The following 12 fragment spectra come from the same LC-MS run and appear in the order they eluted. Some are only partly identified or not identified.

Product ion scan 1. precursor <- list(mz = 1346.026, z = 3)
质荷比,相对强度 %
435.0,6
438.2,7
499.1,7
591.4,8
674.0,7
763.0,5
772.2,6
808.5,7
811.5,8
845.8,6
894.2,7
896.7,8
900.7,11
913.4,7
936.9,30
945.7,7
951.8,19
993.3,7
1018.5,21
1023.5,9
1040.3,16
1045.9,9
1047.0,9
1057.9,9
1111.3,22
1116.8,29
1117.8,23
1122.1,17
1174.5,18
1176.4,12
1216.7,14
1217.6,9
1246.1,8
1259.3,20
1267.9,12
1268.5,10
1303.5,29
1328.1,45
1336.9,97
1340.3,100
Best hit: KMQQENMKPQEQLTLEPYERDHAVVVGVYRPPPK at M+1
Posterior probability: 60%
Other possibilities: none found
Peaks accounted for: 438.2 y4, 1040.3 y18(2+), 808.5 y21(3+), 1268.5 y22(2+), 1216.7 y31(3+), 1018.5 b8, 499.1 b4-NH3

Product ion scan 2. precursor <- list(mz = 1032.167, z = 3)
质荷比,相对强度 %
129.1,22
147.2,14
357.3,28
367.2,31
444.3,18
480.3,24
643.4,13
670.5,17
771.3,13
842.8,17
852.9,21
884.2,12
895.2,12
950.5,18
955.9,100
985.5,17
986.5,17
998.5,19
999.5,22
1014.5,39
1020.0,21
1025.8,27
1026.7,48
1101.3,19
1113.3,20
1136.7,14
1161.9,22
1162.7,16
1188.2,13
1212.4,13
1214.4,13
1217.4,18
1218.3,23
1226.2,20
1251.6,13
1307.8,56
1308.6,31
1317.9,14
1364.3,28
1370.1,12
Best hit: TQHLYQSNETSNSSSICKDNADLLSPLK at M+1
Posterior probability: 90%
Other possibilities: none found
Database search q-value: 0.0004
Order not fixed by the main ion series: S7-D22, P26-L27
Peaks accounted for: 147.2 y1, 357.3 y3, 444.3 y4, 670.5 y6, 1161.9 y22(2+), 1226.2 y23(2+), 1307.8 y24(2+), 1364.3 y25(2+), 955.9 y26(3+), 998.5 y27(3+), 367.2 b3, 480.3 b4, 643.4 b5, 771.3 b6, 1212.4 b22(2+), 884.2 b24(3+), 129.1 y1-H2O, 1025.8 precursor-H2O(3+)

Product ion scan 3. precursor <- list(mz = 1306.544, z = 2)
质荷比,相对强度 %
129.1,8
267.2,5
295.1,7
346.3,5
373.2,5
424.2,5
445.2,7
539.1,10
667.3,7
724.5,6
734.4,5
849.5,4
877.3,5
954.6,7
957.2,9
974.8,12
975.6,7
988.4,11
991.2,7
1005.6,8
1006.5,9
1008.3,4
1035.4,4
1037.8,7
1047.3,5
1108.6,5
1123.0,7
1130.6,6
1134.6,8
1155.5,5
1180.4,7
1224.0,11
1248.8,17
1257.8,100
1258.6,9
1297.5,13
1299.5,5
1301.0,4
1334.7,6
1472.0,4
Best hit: MYEDKPLSSESLSES(ph)DCGEVQAK
Posterior probability: 50%
Other possibilities: MYEDKPLSSESLS(ph)ESDCGEVQAK (25%); MYEDKPLSSES(ph)LSESDCGEVQAK (15%)
Peaks accounted for (best match): 346.3 y3, 445.2 y4, 734.4 y7, 295.1 b2, 424.2 b3, 539.1 b4, 667.3 b5, 877.3 b7, 1180.4 b10, 129.1 y1-H2O, 1047.3 y10-H3PO4, 1334.7 y13-H3PO4, 988.4 y19-H3PO4(2+), 1035.4 b19-H3PO4(2+), 267.2 a2, 1257.8 precursor-H3PO4(2+), 1297.5 precursor-H2O(2+)

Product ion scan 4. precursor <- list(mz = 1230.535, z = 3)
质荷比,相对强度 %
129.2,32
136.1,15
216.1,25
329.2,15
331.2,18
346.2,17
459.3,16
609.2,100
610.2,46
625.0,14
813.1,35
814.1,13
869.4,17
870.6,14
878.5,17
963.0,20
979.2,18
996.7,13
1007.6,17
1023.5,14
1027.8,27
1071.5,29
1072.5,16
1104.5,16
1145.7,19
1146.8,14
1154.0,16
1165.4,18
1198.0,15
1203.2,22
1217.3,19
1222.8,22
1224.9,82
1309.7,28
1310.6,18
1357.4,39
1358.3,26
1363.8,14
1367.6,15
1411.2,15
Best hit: SKDYDPYSDGETCSQGSEDNFDKELQQYIQAK at M+1
Posterior probability: 75%
Other possibilities: SKDYDPYSDGETCSQGSEDN(deam)FDKELQQYIQAK (5%); SKDYDPYSDGETCSQ(deam)GSEDNFDKELQQYIQAK (5%)
Peaks accounted for (best match): 346.2 y3, 459.3 y4, 878.5 y7, 625.0 y10(2+), 1363.8 y11, 813.1 y13(2+), 1309.7 y23(2+), 1367.6 y24(2+), 1027.8 y27(3+), 216.1 b2, 331.2 b3, 609.2 b5, 869.4 b7, 1071.5 b9, 129.2 y1-H2O, 329.2 y3-NH3, 136.1 Y immonium, 610.2 b5+i, 1072.5 b9+i

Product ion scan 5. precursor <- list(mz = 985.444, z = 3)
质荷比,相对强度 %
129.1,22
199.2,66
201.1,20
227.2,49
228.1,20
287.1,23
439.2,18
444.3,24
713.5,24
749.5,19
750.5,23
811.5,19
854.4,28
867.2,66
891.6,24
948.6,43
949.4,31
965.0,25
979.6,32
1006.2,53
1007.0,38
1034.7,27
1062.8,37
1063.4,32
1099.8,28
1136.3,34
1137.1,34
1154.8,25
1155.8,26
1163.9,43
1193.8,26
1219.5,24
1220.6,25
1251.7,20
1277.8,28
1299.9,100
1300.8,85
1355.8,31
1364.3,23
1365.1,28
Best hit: unidentified

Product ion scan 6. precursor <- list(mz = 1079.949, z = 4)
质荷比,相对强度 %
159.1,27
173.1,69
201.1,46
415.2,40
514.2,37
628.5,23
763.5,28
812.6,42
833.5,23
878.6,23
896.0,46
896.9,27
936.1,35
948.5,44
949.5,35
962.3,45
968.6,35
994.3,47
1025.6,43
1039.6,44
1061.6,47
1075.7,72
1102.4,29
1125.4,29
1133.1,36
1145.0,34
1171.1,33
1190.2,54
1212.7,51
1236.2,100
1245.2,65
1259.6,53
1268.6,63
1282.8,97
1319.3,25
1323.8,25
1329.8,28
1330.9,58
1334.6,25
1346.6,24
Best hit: SLQNAAAEVKGDAETDEEDDY(ph)DDDDDWYLDDATGKLTK
Posterior probability: 40%
Other possibilities: SLQNAAAEVKGDAET(ph)DEEDDYDDDDDWYLDDATGKLTK (35%)
Peaks accounted for (best match): 833.5 y8, 948.5 y9, 1061.6 y10, 763.5 y13(2+), 878.6 y15(2+), 936.1 y16(2+), 1102.4 y28(3+), 1245.2 y32(3+), 1268.6 y33(3+), 201.1 b2, 514.2 b5, 628.5 b13(2+), 173.1 a2, 1075.7 precursor-H2O(4+), 159.1 W immonium

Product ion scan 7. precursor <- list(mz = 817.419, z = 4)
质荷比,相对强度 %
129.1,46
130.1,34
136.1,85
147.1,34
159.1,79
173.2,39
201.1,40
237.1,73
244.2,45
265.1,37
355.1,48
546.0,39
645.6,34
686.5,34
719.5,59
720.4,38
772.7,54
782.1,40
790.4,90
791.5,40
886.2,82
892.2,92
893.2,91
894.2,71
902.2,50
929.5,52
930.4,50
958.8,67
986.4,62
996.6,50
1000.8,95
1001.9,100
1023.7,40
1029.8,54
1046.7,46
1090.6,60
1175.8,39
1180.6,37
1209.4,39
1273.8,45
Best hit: YTGASLQGATQLNNKICDIAINWAGGLHHAK at M+1
Posterior probability: 85%
Other possibilities: none found
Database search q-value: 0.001
Order not fixed by the main ion series: Y1-T2, G3-A4, S5-L6, Q7-A9, T10-I19, A20-I21, N22-W23, G25-H28, H29-A30
Peaks accounted for: 147.1 y1, 355.1 y3, 719.5 y7, 790.4 y8, 1090.6 y10, 546.0 y10(2+), 1209.4 y22(2+), 892.2 y25(3+), 958.8 y27(3+), 265.1 b2, 996.6 b19(2+), 129.1 y1-H2O, 237.1 a2, 136.1 Y immonium, 159.1 W immonium, 791.5 y8+i

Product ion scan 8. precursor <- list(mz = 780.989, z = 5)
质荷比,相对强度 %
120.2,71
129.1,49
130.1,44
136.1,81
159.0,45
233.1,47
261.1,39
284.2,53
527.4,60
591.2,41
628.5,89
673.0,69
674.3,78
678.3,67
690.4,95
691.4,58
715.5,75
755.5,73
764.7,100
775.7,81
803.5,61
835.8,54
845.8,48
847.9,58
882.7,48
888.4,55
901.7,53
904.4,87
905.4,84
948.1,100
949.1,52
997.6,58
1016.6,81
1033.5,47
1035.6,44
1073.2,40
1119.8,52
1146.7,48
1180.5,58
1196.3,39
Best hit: FLHEN(deam)QLTHTDLKPENILFVNSEFETLYNEHK
Posterior probability: 30%
Other possibilities: FLHENQLTHTDLKPEN(deam)ILFVNSEFETLYNEHK (25%); FLHENQ(deam)LTHTDLKPENILFVNSEFETLYNEHK (25%)
Peaks accounted for (best match): 284.2 y2, 690.4 y5, 803.5 y6, 904.4 y7, 1033.5 y8, 1180.5 y9, 261.1 b2, 1016.6 b17(2+), 678.3 b17(3+), 1073.2 b18(2+), 1146.7 b19(2+), 1196.3 b20(2+), 129.1 y1-H2O, 233.1 a2, 527.4 y4 or b4, 120.2 F immonium, 136.1 Y immonium

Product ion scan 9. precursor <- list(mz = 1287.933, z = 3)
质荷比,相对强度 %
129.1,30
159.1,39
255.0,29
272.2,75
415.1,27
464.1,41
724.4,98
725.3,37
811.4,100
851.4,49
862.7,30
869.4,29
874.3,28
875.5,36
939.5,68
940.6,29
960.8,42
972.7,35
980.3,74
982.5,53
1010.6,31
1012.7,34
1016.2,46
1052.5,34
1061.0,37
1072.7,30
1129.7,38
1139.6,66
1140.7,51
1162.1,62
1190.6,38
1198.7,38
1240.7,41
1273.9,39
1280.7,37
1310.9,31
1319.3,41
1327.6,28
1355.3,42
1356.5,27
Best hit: WIDTTSGIYNSDKSSSLSVTTDFSESLQSPYTESK at M+1
Posterior probability: 80%
Other possibilities: WIDTTSGIYN(deam)SDKSSSLSVTTDFSESLQSPYTESK (5%)
Peaks accounted for (best match): 724.4 y6, 811.4 y7, 939.5 y8, 1052.5 y9, 1139.6 y10, 1190.6 y22(2+), 875.5 y24(3+), 415.1 b3, 874.3 b8, 129.1 y1-H2O, 1012.7 b19-H2O(2+), 272.2 a2, 869.4 y24-H2O(3+) or y24-NH3(3+), 159.1 W immonium, 725.3 y6+i, 940.6 y8+i, 1140.7 y10+i

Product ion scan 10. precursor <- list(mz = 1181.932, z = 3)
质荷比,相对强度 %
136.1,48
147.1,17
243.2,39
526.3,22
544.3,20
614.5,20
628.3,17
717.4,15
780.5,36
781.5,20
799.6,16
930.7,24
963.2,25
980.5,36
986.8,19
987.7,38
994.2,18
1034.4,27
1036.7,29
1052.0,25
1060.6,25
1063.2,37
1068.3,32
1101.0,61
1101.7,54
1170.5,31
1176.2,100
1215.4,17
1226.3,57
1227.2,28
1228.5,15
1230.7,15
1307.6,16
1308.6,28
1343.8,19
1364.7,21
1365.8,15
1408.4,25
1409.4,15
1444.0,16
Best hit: IEISTIASNYHLEVNPSDAGNSDRVVIQEMLK at M+1
Posterior probability: 80%
Other possibilities: IEISTIASN(deam)YHLEVNPSDAGNSDRVVIQEMLK (10%)
Peaks accounted for (best match): 147.1 y1, 1230.7 y10, 780.5 y14(2+), 986.8 y18(2+), 1036.7 y19(2+), 1226.3 y22(2+), 1307.6 y23(2+), 1364.7 y24(2+), 1408.4 y25(2+), 1444.0 y26(2+), 963.2 y26(3+), 1034.4 y28(3+), 1063.2 y29(3+), 243.2 b2, 544.3 b5, 526.3 b5-H2O, 1101.0 y20(2+) or y30(3+), 136.1 Y immonium

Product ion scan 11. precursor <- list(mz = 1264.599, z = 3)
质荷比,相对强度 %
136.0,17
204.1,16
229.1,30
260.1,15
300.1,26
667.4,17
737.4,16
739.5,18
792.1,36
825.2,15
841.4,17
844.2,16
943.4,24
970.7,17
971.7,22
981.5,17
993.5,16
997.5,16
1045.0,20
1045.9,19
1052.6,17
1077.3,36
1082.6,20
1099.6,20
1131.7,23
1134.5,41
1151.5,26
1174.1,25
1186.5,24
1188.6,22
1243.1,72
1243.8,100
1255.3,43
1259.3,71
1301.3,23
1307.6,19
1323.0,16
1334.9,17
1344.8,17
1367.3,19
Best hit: NNASTDYDLSDKSIN(deam)PLGGFVHYGEVTNDFIM(ox)LK
Posterior probability: 70%
Other possibilities: NNASTDYDLSDKSINPLGGFVHYGEVTNDFIM(ox)LK at M+1 (5%)
Peaks accounted for (best match): 260.1 y2, 204.1 y3(2+), 667.4 y5, 997.5 y8, 792.1 y13(2+), 841.4 y14(2+), 943.4 y16(2+), 1077.3 y19(2+), 1134.5 y20(2+), 1188.6 y32(3+), 229.1 b2, 300.1 b3, 1174.1 b22(2+), 1255.3 b23(2+), 1307.6 b12-NH3, 136.0 Y immonium

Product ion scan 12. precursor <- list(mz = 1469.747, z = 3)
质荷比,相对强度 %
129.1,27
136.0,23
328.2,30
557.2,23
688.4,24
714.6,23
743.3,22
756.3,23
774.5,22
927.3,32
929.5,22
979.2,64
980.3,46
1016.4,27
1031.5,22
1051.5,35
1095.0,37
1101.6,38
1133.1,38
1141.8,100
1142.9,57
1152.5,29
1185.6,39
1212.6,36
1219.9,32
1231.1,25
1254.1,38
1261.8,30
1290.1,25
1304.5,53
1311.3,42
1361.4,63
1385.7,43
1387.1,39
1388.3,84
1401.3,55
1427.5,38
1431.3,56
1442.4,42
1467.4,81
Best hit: unassigned

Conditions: The specimen is from Mus musculus. Digested with trypsin. The peptide ions were fragmented by HCD; the mass spectrometer was Orbitrap Fusion. The fragment scans are low resolution (about ±0.5 m/z).